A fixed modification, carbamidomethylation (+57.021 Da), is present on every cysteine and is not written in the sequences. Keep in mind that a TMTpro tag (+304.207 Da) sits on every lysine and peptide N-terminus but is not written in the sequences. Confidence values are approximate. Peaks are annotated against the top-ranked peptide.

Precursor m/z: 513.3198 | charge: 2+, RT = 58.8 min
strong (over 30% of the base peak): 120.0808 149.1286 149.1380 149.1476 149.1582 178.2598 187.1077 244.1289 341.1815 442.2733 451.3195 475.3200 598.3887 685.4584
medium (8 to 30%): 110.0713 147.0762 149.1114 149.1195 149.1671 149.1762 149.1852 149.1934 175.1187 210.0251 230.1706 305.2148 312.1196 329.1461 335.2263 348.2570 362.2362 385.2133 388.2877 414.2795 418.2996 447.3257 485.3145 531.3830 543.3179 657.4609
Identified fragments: y1 +Q at 147.08, y2 +P at 244.13, y3 +P at 341.18, b1 +G at 362.24, b2 +I at 475.32, b4 +PL at 685.46, a2 at 447.33, a4 at 657.46, tag ion at 305.21
First choice: GIPLPPQ
Confidence: 90%
Also possible: none close
Mods: only the fixed ones | Theoretical neutral mass: 1024.6242 Da | Error: +0.9 ppm | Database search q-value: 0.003

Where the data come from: Origin (species): Mus musculus. Sample details: material: heart. Cleaved with trypsin. How were the spectra acquired? On Orbitrap Fusion Lumos, using HCD.